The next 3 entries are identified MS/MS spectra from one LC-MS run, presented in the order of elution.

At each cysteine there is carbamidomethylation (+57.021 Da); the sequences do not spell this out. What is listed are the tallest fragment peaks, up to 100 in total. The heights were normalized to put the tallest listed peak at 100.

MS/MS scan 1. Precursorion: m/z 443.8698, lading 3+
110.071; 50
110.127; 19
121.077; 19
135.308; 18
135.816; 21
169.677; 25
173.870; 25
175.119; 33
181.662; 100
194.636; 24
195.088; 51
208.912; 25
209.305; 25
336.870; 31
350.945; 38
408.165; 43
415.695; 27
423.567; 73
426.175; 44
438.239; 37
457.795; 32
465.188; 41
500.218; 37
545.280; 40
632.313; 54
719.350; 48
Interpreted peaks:
- 545.280: y5+
- 632.313: y6+
- 719.350: y7+
- 195.088: b2+
- 426.175: b5+
- 415.695: y8-NH3++
- 408.165: b5-H2O+
- 465.188: b6-H2O+
- 110.071: immonium H
Proposed peptide: HGSGSGQSSGFGHK, high

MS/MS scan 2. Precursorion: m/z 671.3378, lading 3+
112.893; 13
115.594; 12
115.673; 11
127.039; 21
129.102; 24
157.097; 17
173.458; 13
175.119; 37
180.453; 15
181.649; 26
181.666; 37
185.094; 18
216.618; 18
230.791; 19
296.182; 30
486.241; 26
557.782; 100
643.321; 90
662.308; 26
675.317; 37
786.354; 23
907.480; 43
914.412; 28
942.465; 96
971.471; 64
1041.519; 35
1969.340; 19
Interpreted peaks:
- 175.119: y1+
- 675.317: y5+
- 971.471: y8+
- 486.241: y8++
- 643.321: b7+
- 942.465: b10+
- 1041.519: b11+
- 786.354: y6-NH3+
Proposed peptide: RTPGSSGIADVPAQPM[+15.9949]QQR, high

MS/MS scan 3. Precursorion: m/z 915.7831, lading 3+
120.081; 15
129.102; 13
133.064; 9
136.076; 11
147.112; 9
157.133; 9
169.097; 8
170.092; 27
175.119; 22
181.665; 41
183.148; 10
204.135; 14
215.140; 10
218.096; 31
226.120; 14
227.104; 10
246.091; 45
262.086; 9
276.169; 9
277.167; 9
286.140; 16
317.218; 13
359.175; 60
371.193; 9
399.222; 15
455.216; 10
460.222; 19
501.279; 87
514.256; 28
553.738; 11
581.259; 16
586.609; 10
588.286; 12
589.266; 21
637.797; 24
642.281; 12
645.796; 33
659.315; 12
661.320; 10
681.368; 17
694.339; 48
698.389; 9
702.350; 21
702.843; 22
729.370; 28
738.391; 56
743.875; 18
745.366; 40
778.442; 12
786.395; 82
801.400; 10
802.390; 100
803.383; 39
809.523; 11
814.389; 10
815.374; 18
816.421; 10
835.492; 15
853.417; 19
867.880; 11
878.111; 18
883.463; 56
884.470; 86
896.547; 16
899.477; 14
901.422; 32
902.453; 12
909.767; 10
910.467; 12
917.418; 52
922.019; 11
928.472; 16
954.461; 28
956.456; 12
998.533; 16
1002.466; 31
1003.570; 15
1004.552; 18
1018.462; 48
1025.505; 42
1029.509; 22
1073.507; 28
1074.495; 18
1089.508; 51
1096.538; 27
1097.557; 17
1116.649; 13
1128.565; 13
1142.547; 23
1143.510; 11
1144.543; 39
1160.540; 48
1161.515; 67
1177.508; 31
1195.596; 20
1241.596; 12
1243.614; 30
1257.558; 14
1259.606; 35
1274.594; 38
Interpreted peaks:
- 175.119: y1+
- 276.169: y2+
- 501.279: y4+
- 745.366: y6+
- 802.390: y7+
- 917.418: y8+
- 1018.462: y9+
- 1089.508: y10+
- 1160.540: y11+
- 1259.606: y12+
- 246.091: b2+
- 359.175: b3+
- 460.222: b4+
- 588.286: b6+
- 659.315: b7+
- 1161.515: b12+
- 1274.594: b13+
- 681.368: y6-CH4SO+
- 738.391: y7-CH4SO+
- 853.417: y8-CH4SO+
- 954.461: y9-CH4SO+
- 1025.505: y10-CH4SO+
- 1096.538: y11-CH4SO+
- 1142.547: y11-H2O+
- 1241.596: y12-H2O+
- 642.281: b7-NH3+
- 1143.510: b12-H2O+
- 1257.558: b13-NH3+
- 218.096: a2+
- 909.767: precursor-H2O+++
Proposed peptide: NMITGAAQMDGAILVVAATDGPM[+15.9949]PQTR, very high

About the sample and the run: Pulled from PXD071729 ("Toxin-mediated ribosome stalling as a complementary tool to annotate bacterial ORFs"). The sample was obtained from Mycobacterium tuberculosis H37Rv. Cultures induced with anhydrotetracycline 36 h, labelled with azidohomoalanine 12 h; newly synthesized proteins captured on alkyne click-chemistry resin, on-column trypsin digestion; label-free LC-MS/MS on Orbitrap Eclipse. Digestion protease: trypsin. Spectra were acquired on Orbitrap Eclipse.